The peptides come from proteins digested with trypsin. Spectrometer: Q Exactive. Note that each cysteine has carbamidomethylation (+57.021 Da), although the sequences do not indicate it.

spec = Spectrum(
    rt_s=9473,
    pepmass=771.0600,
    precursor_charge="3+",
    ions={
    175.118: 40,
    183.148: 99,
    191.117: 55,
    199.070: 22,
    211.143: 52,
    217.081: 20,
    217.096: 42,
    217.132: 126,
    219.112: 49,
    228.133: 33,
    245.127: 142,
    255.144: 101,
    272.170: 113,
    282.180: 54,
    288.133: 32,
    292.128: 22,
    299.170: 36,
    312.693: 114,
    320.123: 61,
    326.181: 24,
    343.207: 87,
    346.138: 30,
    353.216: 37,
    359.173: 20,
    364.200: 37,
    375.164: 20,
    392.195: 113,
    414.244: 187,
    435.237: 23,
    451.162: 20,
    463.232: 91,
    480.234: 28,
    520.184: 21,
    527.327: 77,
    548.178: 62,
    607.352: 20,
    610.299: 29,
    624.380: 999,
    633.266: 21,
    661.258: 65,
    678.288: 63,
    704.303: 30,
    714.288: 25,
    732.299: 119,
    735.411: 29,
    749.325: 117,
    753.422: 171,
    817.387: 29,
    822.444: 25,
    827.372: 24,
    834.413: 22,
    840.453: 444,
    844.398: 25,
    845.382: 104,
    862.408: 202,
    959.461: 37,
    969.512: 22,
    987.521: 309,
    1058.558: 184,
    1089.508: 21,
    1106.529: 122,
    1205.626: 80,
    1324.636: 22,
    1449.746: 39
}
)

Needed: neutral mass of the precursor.
It comes to 2310.158 Da, via (m/z − 1.00728) × 3.

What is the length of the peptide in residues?
21 residues.

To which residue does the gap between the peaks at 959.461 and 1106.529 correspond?
The distance between the peaks is 147.068, which fits the residue mass of phenylalanine (F), 147.068.

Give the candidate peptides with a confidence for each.
N(deam)GFMNLALPFFAFSEPIAAPR - 85%

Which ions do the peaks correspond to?
y1 = 175.118, y2 = 272.170, y3 = 343.207, y4 = 414.244, y5 = 527.327, y6 = 624.380, y6^2 = 312.693, y7 = 753.422, y8 = 840.453, y9 = 987.521, y10 = 1058.558, y11 = 1205.626, y13 = 1449.746, b3 = 320.123, b4 = 451.162, b6 = 678.288, b7 = 749.325, b8 = 862.408, b9 = 959.461, b10 = 1106.529, b12 = 1324.636, y2-17 = 255.144, y3-17 = 326.181, y6-17 = 607.352, y7-18 = 735.411, y8-18 = 822.444, y9-18 = 969.512, b5-17 = 548.178, b6-17 = 661.258, b7-17 = 732.299, b8-18 = 844.398, b8-17 = 845.382, b10-17 = 1089.508, a3 = 292.128, a8 = 834.413, internal LP-28 = 183.148, internal FA-28 = 191.117, internal SE-18 = 199.070, internal LP = 211.143, internal SE = 217.081, internal PF-28 = 217.132, internal FA = 219.112, internal NL = 228.133, internal PF = 245.127, internal ALP = 282.180, internal NLA = 299.170, internal PIAA = 353.216, internal MNL = 359.173, internal PFF = 392.195, internal PFFA = 463.232, internal PFFAF = 610.299

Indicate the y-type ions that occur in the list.
y1, y2, y3, y4, y5, y6, y7, y8, y9, y10, y11 and y13.

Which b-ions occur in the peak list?
b3, b4, b6, b7, b8, b9, b10 and b12.